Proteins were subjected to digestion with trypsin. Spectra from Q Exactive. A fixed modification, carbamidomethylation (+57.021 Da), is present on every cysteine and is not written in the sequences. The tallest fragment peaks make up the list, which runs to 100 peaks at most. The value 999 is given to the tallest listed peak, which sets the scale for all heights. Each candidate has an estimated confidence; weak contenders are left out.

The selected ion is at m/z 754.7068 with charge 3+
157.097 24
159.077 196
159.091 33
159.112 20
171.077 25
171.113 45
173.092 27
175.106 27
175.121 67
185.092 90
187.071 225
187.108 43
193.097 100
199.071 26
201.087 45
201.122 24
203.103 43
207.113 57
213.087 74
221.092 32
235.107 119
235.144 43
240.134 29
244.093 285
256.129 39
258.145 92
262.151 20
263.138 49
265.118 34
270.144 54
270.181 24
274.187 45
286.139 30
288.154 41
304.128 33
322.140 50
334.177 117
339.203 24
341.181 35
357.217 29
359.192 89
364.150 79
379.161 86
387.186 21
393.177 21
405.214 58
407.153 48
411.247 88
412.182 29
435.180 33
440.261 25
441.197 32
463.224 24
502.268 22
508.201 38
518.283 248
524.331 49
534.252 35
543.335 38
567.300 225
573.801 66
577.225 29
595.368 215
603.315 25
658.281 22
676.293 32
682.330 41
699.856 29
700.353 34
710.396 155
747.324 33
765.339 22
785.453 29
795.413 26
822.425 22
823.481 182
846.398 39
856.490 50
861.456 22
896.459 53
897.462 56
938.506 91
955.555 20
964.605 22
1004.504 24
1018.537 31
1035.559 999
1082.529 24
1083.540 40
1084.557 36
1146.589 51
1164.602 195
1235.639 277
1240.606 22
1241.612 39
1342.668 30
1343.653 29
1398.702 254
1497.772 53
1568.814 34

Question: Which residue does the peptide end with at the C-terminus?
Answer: The residue is arginine (R).

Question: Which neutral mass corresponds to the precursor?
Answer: Mass (neutral) 2261.099 Da, computed as (m/z − 1.00728) × 3.

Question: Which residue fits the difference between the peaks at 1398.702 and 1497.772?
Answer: It works out to 99.070, which fits valine (V) (residue mass 99.068).

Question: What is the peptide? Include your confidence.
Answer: DAGYTSVAVYAEPDIDALHVR - almost certain

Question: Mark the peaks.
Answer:
159.077 a2
159.112 int(SV-28)
171.113 int(VA)
173.092 int(AE-28)
175.121 y1
185.092 int(PD-28)
187.071 b2
187.108 int(SV)
193.097 int(GY-28)
201.087 int(AE)
207.113 int(YA-28)
213.087 int(PD)
221.092 int(GY)
235.107 int(YA)
235.144 int(VY-28)
240.134 int(SVA-18)
244.093 b3
258.145 int(SVA)
263.138 int(VY)
265.118 int(YT)
270.144 int(TSV-18)
270.181 int(VAV)
274.187 y2
288.154 int(TSV)
304.128 int(GYT-18)
322.140 int(GYT)
334.177 int(AVY)
359.192 int(TSVA)
364.150 int(YAE)
379.161 a4
393.177 int(AGYT)
405.214 int(AVYA)
407.153 b4
411.247 y3
441.197 int(PDID)
508.201 b5
518.283 y9(2+)
524.331 y4
573.801 y10-18(2+)
577.225 b6-18
595.368 y5
676.293 b7-18
699.856 y12(2+)
700.353 y12(2+) M+1
710.396 y6
765.339 b8
823.481 y7
846.398 b9-18
938.506 y8
1018.537 y9-17
1035.559 y9
1146.589 y10-18
1164.602 y10
1235.639 y11
1398.702 y12
1497.772 y13
1568.814 y14
Probably mixed in: TTTTALTDLTGTWTIDPAHSR (3+, m/z 753.71): b2 203.103, y2 262.151, y5 567.300, y6 682.330, y7 795.413, y8 896.459, y11 1240.606